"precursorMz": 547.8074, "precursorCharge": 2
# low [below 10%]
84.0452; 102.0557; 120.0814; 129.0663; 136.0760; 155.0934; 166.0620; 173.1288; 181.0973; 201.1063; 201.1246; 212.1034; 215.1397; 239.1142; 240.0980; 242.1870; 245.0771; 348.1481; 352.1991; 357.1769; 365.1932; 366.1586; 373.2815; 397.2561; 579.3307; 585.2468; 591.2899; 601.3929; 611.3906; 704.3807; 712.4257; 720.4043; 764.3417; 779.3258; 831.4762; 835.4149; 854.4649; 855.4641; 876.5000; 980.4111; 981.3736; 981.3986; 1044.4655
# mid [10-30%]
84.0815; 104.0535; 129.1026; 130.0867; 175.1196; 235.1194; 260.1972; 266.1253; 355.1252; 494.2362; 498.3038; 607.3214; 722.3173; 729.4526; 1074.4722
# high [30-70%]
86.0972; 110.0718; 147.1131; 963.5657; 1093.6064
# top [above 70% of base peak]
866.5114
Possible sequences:
#1 MPHQVEILK (prob. 99%)
Chemical formula: C49H83N13O13S | Theoretical neutral mass: 1093.5954 Da | Precursor mass error: +4.4 ppm | Share of listed intensity explained: 62% | Bond coverage: 7 of 8 | Source protein: Cut9 interacting protein Scn1 (SMACR_01680, A0A8S8ZYQ2) | Protein positions: 217-225 | Neutral mass: 1093.600 Da
Peaks accounted for:
84.05	E-H2O immonium
84.08	K-NH3 immonium
86.10	L/I immonium
102.06	E immonium
104.05	M immonium
110.07	H immonium
129.10	y1-H2O
130.09	y1-NH3
147.11	y1
201.11	a2
235.12	internal PH
242.19	y2-H2O
260.20	y2
266.13	internal HQ
348.15	b3-H2O
357.18	internal QVE
365.19	internal HQV
366.16	b3
373.28	y3
494.24	internal HQVE
591.29	internal PHQVE
601.39	y5
712.43	y6-NH3
729.45	y6
835.41	b7
866.51	y7
963.57	y8

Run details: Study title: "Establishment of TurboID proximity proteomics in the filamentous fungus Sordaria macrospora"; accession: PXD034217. This one is from Sordaria macrospora. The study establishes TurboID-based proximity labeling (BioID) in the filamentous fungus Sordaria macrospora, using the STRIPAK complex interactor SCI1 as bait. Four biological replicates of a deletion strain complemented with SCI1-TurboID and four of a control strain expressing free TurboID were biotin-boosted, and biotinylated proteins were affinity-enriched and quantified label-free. Mycelium ground in liquid nitrogen, lysed, SDS-denatured; biotinylated proteins enriched on Strep-Tactin Sepharose, short SDS-PAGE, in-gel trypsin digest, C18 StageTips; nanoLC C18 50 cm, Q Exactive HF, HCD, label-free quantification (MaxQuant). The enzyme used for digestion was trypsin. MS/MS acquired on Q Exactive HF. Multiply charged fragments may be listed at their singly charged m/z, since the data were charge-deconvoluted.